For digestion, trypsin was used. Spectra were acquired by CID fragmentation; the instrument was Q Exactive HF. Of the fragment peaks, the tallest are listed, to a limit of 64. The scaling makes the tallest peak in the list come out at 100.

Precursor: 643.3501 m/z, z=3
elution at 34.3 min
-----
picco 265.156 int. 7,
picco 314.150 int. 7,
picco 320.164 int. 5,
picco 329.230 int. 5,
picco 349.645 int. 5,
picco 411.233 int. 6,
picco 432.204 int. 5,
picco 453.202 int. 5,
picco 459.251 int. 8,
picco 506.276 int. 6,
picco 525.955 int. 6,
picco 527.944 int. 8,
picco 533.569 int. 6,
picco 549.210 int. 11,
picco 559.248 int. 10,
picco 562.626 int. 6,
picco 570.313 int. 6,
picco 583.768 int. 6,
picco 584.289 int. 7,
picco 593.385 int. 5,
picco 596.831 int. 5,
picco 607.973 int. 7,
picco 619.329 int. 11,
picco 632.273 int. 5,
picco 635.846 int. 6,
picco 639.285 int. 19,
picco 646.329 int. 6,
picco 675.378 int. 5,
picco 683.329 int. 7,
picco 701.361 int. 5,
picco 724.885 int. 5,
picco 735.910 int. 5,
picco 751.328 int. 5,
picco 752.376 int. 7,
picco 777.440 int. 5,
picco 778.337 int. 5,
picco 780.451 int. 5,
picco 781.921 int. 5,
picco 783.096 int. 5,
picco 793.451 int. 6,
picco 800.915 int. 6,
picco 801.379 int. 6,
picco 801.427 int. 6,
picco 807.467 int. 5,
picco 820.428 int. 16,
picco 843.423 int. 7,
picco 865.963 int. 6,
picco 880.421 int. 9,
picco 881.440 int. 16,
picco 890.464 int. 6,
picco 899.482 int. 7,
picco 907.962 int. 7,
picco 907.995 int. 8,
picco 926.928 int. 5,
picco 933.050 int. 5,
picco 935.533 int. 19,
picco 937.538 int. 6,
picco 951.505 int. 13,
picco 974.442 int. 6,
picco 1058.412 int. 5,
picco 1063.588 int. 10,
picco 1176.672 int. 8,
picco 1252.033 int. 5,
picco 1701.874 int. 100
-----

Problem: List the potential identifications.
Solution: {"ILTSLHNGVIQLWDYR": "99%"}

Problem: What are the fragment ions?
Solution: 1701.87 -> y14 | 639.29 -> y4 | 935.53 -> b9 | 880.42 -> y6 | 1176.67 -> b11 | 908.00 -> y15++ | 752.38 -> y5 | 899.48 -> y15-NH3++ | 800.92 -> y13++ | 453.20 -> y3 | 432.20 -> y6-NH3++

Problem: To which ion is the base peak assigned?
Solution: What appears at m/z 1701.874 is y14, namely the last 14 residues (TSLHNGVIQLWDYR), charge 1+.

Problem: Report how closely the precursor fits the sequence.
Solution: m/z (calc) = 643.3511; error = -1.6 ppm.

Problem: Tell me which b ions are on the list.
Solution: b9 and b11.